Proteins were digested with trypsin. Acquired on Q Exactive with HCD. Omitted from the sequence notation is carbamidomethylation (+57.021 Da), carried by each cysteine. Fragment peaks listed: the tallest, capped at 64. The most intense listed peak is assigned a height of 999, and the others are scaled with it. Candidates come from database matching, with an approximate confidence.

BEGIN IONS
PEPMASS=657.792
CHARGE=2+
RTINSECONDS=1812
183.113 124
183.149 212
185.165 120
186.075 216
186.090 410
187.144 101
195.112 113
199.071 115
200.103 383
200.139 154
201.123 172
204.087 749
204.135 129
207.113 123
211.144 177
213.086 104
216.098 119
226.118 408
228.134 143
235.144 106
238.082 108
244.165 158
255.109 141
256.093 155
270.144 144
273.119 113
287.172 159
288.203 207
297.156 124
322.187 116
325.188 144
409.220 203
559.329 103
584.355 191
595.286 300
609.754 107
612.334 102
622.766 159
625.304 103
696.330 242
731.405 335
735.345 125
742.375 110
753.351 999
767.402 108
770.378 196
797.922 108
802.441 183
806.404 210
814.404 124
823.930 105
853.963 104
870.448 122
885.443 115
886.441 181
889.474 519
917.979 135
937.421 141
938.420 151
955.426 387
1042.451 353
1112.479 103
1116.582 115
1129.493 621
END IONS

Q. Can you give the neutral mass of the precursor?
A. By the relation M = (m/z − 1.00728) × 2, M is 1313.569 Da.

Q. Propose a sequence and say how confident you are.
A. {"GQSSW(+15.99)GTGESFR": 0.90}

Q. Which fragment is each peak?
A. b2 = 186.090, int GTG = 216.098, b3-H2O = 255.109, b3-NH3 = 256.093, b3 = 273.119, y2 = 322.187, y3 = 409.220, y5 = 595.286, y6 = 696.330, y7-H2O = 735.345, y7 = 753.351, y8-H2O = 937.421, y8-H2O isotope = 938.420, y8 = 955.426, y9 = 1042.451, y10-NH3 = 1112.479, y10 = 1129.493

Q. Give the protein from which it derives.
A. Lamin-B2 (LMNB2, Q03252), residues 550 to 561.

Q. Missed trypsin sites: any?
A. Missed cleavages: none.

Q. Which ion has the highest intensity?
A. Peak m/z 753.351 -> y7: the last 7 residues (GTGESFR), charge 1+.

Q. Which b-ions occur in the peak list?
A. b2 and b3.